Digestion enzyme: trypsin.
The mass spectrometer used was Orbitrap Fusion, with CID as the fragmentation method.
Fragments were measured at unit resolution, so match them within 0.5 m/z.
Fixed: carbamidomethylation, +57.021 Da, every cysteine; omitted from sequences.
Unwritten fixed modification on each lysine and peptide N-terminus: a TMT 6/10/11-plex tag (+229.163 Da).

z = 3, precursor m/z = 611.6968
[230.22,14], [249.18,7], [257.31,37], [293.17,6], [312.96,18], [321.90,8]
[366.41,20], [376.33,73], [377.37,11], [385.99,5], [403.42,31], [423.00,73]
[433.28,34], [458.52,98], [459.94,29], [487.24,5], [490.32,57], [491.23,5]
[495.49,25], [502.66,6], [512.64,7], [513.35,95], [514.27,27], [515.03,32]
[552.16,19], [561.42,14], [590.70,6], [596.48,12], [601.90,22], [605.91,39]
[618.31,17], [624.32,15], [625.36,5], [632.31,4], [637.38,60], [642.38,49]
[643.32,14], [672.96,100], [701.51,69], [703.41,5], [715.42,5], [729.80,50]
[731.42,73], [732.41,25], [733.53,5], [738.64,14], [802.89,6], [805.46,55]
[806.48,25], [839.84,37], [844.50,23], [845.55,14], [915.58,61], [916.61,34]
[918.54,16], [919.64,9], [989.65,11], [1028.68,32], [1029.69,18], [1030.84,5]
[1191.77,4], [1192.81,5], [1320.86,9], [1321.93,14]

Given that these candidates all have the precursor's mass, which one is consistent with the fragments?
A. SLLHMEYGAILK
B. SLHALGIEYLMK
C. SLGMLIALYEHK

SLGMLIALYEHK, option C.

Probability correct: 99%
Fragment annotation:
m/z 257.31: y2++
m/z 321.90: y3++
m/z 366.41: b5++
m/z 376.33: y1
m/z 377.37: y1 isotope
m/z 403.42: y4++
m/z 423.00: b6++
m/z 458.52: b7++
m/z 459.94: y5++
m/z 487.24: b3
m/z 495.49: y6++
m/z 513.35: y2
m/z 514.27: y2 isotope
m/z 515.03: b8++
m/z 552.16: y7++
m/z 596.48: b9++
m/z 605.91: p-H2O+++
m/z 618.31: b4
m/z 624.32: y3-H2O
m/z 642.38: y3
m/z 643.32: y3 isotope
m/z 703.41: a5
m/z 729.80: b11++
m/z 731.42: b5
m/z 732.41: b5 isotope
m/z 805.46: y4
m/z 806.48: y4 isotope
m/z 844.50: b6
m/z 845.55: b6 isotope
m/z 915.58: b7
m/z 916.61: b7 isotope
m/z 918.54: y5
m/z 919.64: y5 isotope
m/z 989.65: y6
m/z 1028.68: b8
m/z 1029.69: b8 isotope
m/z 1191.77: b9
m/z 1320.86: b10